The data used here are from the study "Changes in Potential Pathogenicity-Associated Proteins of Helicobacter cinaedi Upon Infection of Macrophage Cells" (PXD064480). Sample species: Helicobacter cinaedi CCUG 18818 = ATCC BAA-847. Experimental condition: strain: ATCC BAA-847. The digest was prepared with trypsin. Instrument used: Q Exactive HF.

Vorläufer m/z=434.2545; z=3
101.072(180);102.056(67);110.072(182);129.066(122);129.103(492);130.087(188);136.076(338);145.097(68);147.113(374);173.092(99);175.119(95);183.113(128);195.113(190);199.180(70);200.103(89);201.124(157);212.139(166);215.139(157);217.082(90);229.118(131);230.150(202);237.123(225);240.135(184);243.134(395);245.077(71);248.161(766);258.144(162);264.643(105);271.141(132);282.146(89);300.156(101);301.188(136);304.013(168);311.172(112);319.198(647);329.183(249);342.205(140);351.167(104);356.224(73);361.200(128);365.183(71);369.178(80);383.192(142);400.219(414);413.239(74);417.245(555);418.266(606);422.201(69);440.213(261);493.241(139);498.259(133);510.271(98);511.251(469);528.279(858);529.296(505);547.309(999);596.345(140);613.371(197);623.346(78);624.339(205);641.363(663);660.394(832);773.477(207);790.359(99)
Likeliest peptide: KEAAQILEVATK (very high)
Modified residues: none | Elemental formula: C57H101N15O19 | Mass error: +1.4 ppm | Matched intensity: 76% | Backbone bonds with an ion: 10 of 11 | From protein: ATP synthase subunit b (atpF, A0AAI8MP85) | Position in protein: 73-84 | Species: Helicobacter cinaedi
Fragment ions: y1 (147.113); y2 (248.161); y3 (319.198); y4 (418.266); y5 (547.309); y6 (660.394); y7 (773.477); b2 (258.144); b3 (329.183); b4 (400.219); b5 (528.279); b5++ (264.643); b6 (641.363); y1-H2O (129.103); y1-NH3 (130.087); y4-NH3++ (201.124); y5-H2O (529.296); b2-H2O (240.135); b3-H2O (311.172); b4-NH3 (383.192); b5-H2O (510.271); b5-NH3 (511.251); b6-H2O (623.346); b6-NH3 (624.339); a2 (230.150); a3 (301.188); a6 (613.371); int. AT-CO (145.097); int. AT (173.092); int. AQ (200.103); int. LE-CO (215.139); int. EV (229.118); int. LE (243.134); int. AAQ (271.141); int. EVA-H2O (282.146); int. EVA (300.156); int. LEV (342.205); int. LEVA (413.239); immonium Q (101.072); immonium E (102.056)